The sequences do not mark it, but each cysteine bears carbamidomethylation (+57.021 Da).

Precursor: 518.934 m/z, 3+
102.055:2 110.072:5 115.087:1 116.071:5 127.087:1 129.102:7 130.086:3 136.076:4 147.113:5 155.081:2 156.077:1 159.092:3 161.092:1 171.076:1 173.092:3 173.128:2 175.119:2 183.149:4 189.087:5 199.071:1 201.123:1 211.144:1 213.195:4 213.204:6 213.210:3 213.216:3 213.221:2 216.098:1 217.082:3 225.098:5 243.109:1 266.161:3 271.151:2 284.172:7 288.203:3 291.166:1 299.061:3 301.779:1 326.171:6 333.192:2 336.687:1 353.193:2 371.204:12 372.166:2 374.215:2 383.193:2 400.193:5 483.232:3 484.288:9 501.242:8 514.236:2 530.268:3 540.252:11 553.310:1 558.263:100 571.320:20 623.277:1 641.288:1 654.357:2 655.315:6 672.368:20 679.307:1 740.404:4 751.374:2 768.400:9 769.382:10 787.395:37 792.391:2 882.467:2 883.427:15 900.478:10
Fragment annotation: [(147.11, "y1 +K"), (284.17, "y2 +H"), (371.20, "y3 +S"), (484.29, "y4 +I"), (571.32, "y5 +S"), (672.37, "y6 +T"), (336.69, "y6^2"), (787.40, "y7 +D"), (900.48, "y8 +L"), (271.15, "b2 +RN"), (400.19, "b3 +E"), (501.24, "b4 +T"), (558.26, "b5 +G"), (655.32, "b6 +P"), (768.40, "b7 +L"), (883.43, "b8 +D"), (129.10, "y1-H2O"), (130.09, "y1-NH3"), (266.16, "y2-H2O"), (353.19, "y3-H2O"), (553.31, "y5-H2O"), (654.36, "y6-H2O"), (769.38, "y7-H2O"), (882.47, "y8-H2O"), (483.23, "b4-H2O"), (540.25, "b5-H2O"), (751.37, "b7-NH3"), (530.27, "a5"), (740.40, "a7"), (127.09, "int. GP-CO"), (155.08, "int. GP"), (161.09, "int. TS-CO"), (171.08, "int. TS-H2O"), (173.13, "int. SI-CO"), (183.15, "int. PL-CO"), (189.09, "int. TS"), (199.07, "int. DT-H2O"), (201.12, "int. SI"), (211.14, "int. PL"), (217.08, "int. DT"), (225.10, "int. SH"), (326.17, "int. PLD"), (383.19, "int. GPLD"), (102.06, "immonium E"), (110.07, "immonium H")]
Call: RNETGPLDTSISHK
Assignment confidence: 99%
PTMs: none
Molecular formula: C64H107N21O24
Intensity explained: 85%
Observed mass: 1553.780 Da

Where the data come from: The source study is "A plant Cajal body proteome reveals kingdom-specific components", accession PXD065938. This one is from Nicotiana benthamiana. Recorded for this sample: material: leaf; extract: streptavidin-enriched biotinylated proteins; treatment: biotin labelling; method: Q Exactive HF, top7; pooled peak list. Enzyme: trypsin. Charge deconvolution was applied to those fragments whose charge was readable.